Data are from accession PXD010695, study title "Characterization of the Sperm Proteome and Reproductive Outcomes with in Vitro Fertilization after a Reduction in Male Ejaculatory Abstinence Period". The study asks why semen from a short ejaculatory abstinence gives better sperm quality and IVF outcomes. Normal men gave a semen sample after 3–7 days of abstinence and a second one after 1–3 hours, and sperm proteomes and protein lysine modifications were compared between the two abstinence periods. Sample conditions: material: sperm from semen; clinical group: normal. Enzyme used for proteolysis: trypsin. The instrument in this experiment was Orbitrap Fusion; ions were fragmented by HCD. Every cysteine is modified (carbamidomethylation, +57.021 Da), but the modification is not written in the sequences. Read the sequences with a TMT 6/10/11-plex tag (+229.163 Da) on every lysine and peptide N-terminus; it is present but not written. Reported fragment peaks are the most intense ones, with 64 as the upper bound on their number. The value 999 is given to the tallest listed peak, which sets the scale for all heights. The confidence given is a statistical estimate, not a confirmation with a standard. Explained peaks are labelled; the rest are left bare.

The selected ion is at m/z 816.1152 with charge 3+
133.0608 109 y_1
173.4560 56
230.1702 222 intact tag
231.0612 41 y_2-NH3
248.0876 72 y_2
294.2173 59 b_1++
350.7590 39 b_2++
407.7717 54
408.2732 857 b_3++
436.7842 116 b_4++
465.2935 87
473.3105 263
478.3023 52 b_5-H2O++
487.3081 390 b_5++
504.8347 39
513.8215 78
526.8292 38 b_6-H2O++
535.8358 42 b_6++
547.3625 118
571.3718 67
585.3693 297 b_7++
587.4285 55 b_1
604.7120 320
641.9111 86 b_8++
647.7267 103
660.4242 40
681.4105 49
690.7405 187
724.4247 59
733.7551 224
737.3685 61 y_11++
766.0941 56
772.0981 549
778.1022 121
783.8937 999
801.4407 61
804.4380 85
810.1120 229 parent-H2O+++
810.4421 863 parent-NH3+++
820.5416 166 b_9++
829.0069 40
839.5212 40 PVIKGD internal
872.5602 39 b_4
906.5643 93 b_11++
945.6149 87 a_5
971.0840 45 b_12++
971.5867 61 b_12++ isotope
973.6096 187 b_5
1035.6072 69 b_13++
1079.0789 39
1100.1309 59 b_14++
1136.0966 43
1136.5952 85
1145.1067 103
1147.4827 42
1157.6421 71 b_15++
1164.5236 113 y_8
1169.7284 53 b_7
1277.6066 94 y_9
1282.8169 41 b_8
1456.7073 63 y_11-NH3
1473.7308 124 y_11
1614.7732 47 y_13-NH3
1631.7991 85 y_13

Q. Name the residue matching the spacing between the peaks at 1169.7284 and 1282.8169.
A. The difference is 113.0885, which corresponds to leucine or isoleucine (L/I), residue mass 113.0841.

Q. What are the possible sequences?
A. KLDGTPVIKGDEEEDN (confidence 99%)

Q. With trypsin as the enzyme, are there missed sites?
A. 2 found, after K1 and K9.

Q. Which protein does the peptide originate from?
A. Dynein axonemal light chain 1 (DNAL1, Q4LDG9), residues 175 to 190.